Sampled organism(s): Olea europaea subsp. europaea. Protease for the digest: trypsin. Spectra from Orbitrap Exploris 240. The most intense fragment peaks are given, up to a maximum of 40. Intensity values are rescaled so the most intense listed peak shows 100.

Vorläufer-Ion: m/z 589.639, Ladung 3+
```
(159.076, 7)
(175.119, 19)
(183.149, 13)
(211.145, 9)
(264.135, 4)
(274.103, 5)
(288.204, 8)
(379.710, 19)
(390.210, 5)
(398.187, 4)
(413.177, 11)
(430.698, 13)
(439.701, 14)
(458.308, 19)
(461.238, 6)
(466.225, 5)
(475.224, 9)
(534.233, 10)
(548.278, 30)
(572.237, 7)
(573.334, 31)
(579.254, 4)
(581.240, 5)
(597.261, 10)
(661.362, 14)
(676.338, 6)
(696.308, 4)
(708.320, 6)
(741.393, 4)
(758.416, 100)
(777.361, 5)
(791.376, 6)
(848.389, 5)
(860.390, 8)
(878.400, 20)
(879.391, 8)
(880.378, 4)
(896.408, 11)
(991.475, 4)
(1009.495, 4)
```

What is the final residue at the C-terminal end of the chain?
R (arginine).

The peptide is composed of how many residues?
Number of residues: 18.

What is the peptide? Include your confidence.
1. STHSPSPTTIPLSAAGSR | firm, 99%

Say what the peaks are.
int. SA: 159.076
y(1): 175.119
int. IP-CO: 183.149
int. IP: 211.145
y(8)++: 379.710
y(4): 390.210
b(8)++: 398.187
b(4): 413.177
b(9)-H2O++: 439.701
y(6): 548.278
b(6)-H2O: 579.254
b(6): 597.261
y(7): 661.362
y(8)-NH3: 741.393
y(8): 758.416
b(9)-H2O: 878.400
b(9): 896.408
b(10)-H2O: 991.475
b(10): 1009.495

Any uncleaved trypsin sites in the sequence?
Missed cleavages: none.